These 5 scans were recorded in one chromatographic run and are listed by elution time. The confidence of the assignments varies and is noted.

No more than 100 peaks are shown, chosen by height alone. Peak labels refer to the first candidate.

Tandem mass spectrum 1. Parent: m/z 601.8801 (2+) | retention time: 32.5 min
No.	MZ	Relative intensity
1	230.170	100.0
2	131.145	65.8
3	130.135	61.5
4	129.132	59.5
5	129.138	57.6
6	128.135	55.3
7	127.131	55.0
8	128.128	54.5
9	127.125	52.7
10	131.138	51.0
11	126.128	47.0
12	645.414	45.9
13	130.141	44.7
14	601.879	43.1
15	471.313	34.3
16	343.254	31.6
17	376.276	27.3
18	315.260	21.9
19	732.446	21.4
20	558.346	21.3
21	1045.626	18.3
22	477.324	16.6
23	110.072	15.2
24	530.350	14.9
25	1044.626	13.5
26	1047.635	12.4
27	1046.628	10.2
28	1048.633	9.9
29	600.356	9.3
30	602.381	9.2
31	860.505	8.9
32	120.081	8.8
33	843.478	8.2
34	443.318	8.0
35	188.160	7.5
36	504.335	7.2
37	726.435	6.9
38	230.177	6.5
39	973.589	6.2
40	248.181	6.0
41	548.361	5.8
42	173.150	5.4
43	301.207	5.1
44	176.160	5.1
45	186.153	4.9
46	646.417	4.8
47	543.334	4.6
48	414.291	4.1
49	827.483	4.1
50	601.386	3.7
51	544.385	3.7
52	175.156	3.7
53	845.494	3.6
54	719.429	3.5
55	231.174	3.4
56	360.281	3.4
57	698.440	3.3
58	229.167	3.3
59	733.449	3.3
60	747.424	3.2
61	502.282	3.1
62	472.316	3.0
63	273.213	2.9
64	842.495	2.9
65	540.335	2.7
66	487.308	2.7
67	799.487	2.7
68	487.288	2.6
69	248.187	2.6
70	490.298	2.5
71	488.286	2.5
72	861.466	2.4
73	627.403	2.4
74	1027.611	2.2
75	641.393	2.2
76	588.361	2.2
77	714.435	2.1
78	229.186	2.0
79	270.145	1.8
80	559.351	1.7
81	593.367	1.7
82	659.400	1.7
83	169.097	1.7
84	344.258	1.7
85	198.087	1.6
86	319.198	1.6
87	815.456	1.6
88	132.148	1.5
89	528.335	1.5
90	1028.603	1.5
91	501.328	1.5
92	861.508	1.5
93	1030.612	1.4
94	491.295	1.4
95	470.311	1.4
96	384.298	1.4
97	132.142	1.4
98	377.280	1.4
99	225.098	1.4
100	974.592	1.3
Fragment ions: 230.17 (whole tag) | 131.15 (reporter) | 130.14 (reporter) | 129.13 (reporter) | 129.14 (reporter) | 128.14 (reporter) | 127.13 (reporter) | 128.13 (reporter) | 127.13 (reporter) | 131.14 (reporter) | 126.13 (reporter) | 645.41 (y(4)) | 130.14 (reporter) | 601.88 (p^2) | 471.31 (b(2)) | 343.25 (b(1)) | 376.28 (y(1)) | 315.26 (a(1)) | 732.45 (y(5)) | 558.35 (b(3)) | 477.32 (y(2)) | 530.35 (a(3)) | 602.38 (p^2+i) | 860.51 (y(6)) | 843.48 (y(6)-NH3) | 443.32 (a(2)) | 726.44 (b(5)) | 548.36 (y(3)) | 646.42 (y(4)+i) | 827.48 (b(6)) | 231.17 (whole tag+i) | 698.44 (a(5)) | 733.45 (y(5)+i) | 472.32 (b(2)+i) | 842.50 (y(6)-H2O) | 540.34 (b(3)-H2O) | 799.49 (a(6)) | 627.40 (y(4)-H2O) | 714.44 (y(5)-H2O) | 270.15 (internal PAT) | 559.35 (b(3)+i) | 593.37 (p-NH3^2) | 169.10 (internal PA) | 344.26 (b(1)+i) | 132.15 (reporter+i) | 861.51 (y(6)+i) | 132.14 (reporter+i) | 377.28 (y(1)+i)
Leading candidate: [TMT6plex]-LQSPATK[TMT6plex]
Match confidence: 90%
Alternative assignments: -

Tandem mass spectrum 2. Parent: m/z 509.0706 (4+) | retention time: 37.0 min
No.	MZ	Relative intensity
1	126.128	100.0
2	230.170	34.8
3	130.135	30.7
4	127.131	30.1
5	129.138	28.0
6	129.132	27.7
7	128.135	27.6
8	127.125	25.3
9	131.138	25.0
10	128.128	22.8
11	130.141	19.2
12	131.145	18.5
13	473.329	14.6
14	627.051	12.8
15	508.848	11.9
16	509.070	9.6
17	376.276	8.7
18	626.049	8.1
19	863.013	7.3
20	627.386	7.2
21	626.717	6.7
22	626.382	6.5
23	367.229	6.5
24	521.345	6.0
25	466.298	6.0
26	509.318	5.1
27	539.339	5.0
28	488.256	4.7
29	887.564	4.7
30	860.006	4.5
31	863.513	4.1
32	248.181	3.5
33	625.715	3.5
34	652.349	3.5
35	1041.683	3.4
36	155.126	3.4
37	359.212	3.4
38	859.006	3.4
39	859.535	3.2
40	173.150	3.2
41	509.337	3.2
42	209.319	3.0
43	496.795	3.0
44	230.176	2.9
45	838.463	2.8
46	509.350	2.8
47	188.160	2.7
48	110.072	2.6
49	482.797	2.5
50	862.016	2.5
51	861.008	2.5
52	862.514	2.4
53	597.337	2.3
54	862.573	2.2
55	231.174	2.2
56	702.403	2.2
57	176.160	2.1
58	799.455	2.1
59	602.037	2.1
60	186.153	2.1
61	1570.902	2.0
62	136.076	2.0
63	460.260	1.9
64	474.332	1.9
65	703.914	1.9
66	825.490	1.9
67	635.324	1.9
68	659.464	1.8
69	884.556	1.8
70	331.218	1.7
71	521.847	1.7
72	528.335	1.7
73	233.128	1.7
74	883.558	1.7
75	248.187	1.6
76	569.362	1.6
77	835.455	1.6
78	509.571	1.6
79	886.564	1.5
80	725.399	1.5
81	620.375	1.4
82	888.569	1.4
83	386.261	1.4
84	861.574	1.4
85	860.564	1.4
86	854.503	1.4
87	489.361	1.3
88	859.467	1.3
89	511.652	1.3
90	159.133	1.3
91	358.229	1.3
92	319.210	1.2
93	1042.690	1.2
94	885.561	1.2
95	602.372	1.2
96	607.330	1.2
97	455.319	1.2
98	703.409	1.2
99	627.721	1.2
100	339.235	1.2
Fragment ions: no assignments
Leading candidate: no peptide assigned

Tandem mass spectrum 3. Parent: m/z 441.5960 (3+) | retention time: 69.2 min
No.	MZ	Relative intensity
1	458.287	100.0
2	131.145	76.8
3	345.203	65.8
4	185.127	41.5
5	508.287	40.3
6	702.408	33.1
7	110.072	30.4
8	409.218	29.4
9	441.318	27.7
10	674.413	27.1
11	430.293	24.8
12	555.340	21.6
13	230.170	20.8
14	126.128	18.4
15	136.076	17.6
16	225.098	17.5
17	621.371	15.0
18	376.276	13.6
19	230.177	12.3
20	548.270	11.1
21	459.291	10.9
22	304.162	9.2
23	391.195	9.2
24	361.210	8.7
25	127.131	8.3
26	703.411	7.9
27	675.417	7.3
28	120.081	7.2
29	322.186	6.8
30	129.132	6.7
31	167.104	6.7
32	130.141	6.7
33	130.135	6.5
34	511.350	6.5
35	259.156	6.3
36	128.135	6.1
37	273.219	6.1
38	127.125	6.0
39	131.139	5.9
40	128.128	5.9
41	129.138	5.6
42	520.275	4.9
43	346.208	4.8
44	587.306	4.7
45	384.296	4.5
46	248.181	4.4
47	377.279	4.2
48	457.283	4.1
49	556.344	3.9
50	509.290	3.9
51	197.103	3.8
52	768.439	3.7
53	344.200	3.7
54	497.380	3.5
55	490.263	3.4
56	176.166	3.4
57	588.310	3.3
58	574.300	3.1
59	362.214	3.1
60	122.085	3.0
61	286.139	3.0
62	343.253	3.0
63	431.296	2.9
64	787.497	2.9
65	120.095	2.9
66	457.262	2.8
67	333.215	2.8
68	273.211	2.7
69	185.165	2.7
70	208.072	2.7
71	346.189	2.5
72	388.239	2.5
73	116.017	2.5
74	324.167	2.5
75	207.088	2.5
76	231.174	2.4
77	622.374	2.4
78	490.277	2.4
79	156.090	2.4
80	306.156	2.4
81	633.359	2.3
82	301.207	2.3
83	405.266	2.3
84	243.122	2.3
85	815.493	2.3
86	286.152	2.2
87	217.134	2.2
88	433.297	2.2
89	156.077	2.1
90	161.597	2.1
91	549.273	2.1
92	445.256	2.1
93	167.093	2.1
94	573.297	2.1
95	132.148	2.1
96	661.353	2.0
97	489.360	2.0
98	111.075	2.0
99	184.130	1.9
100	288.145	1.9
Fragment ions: no assignments
Leading candidate: none found

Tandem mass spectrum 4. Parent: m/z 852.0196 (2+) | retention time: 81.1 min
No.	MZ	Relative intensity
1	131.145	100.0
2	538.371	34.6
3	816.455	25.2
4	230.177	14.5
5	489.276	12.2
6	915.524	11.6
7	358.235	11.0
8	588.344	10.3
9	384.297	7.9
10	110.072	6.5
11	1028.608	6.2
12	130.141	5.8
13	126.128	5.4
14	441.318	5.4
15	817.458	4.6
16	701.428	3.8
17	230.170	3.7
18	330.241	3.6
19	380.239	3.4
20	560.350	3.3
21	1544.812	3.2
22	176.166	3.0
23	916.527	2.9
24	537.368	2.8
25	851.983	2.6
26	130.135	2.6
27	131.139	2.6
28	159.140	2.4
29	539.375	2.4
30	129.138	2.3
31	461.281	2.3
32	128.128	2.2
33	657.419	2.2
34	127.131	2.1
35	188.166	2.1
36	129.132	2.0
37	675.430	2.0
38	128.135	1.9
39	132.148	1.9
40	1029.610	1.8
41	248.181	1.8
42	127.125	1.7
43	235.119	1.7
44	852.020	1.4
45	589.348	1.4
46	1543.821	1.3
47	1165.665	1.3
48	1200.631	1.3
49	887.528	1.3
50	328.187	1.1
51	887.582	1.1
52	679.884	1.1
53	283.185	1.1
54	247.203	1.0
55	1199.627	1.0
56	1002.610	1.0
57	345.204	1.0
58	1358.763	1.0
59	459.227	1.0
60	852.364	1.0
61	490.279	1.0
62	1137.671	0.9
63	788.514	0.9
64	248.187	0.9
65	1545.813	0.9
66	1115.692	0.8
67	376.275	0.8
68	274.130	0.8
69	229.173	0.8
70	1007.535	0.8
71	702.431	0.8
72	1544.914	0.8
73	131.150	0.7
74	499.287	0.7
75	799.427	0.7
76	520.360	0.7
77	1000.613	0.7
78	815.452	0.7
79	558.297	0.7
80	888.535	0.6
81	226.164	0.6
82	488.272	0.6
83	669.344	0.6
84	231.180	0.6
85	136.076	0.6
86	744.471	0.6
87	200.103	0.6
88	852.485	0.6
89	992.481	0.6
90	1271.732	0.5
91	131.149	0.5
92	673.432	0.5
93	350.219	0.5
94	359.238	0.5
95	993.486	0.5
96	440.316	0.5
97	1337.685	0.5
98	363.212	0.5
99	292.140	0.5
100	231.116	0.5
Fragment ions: no assignments
Leading candidate: not identified

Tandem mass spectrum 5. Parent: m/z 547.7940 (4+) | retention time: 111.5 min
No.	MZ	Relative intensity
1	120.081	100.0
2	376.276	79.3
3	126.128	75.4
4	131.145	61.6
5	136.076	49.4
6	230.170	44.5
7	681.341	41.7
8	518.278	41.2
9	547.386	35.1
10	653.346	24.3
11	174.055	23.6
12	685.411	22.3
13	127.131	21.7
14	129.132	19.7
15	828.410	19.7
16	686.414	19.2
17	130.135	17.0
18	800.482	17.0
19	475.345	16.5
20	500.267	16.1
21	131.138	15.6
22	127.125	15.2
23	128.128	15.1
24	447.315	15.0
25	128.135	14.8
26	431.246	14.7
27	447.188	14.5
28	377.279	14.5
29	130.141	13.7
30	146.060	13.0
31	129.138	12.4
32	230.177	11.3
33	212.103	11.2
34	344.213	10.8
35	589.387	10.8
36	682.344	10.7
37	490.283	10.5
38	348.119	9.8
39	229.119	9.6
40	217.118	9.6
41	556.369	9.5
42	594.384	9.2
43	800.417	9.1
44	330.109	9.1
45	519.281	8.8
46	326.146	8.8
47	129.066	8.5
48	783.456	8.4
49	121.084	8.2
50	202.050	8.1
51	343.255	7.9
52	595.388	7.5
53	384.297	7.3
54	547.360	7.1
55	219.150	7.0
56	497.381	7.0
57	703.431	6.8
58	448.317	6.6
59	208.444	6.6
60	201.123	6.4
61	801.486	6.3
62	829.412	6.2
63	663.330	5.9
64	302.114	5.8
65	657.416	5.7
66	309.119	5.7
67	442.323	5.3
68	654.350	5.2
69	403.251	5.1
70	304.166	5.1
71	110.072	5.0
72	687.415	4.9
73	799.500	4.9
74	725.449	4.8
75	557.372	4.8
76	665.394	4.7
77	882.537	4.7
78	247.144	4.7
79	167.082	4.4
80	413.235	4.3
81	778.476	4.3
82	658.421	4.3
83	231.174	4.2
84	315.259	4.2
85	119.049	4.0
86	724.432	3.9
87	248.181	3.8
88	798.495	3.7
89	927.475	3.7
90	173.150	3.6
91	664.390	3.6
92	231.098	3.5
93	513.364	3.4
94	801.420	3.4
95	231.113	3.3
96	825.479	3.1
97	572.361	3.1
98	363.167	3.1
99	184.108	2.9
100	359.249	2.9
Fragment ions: no assignments
Leading candidate: unknown

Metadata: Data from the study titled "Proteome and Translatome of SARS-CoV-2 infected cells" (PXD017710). Species sampled: Homo sapiens. Sample conditions: run type: fraction series; material: cells; fraction: 6. Proteolytic enzyme: trypsin. The peptide ions were fragmented by HCD; the mass spectrometer was Q Exactive HF.